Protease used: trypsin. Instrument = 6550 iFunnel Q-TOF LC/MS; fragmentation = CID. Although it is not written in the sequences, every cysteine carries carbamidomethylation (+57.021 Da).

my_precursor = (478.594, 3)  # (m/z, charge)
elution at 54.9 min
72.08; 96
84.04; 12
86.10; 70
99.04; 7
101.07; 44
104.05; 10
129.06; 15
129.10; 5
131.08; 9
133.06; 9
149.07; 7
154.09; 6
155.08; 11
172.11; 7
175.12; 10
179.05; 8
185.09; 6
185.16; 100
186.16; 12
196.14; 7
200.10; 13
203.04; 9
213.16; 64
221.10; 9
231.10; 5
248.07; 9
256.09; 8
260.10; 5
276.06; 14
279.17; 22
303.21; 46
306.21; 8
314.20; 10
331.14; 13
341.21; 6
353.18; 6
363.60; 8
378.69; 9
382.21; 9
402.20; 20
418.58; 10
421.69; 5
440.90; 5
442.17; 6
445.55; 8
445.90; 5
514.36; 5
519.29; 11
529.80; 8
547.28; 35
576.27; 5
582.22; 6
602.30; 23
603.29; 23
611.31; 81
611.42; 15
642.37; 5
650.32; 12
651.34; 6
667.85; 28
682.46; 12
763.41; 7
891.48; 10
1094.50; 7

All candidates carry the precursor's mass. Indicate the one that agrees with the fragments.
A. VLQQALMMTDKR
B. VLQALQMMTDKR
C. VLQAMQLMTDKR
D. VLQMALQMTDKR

The answer is VLQAMQLMTDKR, option C. b and y ions that find a matching peak: 7 for A, 7 for B, 10 for C and 8 for D.

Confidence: secure
Fragment matches:
303.21,y2
519.29,y4
650.32,y5
763.41,y6
382.21,y6++
891.48,y7
547.28,y9++
611.31,y10++
667.85,y11++
213.16,b2
602.30,y10-H2O++
185.16,a2
260.10,internal-MQ
331.14,internal-QAM
72.08,imm(V)
84.04,imm(Q-NH3)
86.10,imm(L/I)
101.07,imm(Q)
104.05,imm(M)